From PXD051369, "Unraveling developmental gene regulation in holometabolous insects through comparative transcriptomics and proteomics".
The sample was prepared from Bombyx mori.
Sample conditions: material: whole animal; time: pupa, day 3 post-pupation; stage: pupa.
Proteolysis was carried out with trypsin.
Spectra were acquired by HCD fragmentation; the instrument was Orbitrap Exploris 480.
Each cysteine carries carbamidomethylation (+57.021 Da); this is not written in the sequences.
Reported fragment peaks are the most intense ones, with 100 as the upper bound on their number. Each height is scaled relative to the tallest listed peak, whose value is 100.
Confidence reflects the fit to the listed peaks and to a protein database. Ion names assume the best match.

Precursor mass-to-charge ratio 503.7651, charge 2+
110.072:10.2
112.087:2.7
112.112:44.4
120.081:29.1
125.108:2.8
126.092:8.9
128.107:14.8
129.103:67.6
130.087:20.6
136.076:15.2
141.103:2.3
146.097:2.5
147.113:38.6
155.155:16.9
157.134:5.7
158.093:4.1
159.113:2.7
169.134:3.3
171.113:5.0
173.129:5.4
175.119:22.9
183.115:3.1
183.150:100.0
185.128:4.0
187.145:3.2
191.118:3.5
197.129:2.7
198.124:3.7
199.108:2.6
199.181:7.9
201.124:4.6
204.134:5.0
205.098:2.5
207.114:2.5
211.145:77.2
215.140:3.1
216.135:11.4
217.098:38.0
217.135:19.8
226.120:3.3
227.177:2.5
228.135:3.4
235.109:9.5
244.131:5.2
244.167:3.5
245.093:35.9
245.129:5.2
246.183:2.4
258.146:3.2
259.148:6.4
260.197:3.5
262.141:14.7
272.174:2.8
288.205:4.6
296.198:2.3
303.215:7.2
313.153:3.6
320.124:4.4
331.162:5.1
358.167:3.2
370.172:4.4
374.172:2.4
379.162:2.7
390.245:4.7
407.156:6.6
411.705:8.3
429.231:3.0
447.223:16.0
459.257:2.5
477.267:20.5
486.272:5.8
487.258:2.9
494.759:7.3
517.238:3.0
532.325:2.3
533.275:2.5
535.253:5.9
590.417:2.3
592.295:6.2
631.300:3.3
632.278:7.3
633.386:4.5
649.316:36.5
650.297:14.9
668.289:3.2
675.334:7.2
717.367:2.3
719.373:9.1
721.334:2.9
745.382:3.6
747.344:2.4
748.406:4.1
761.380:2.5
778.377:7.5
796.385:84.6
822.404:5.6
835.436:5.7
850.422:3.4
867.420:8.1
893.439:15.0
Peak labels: no assignments
Peptide call: unknown
Neutral mass: 1005.516 Da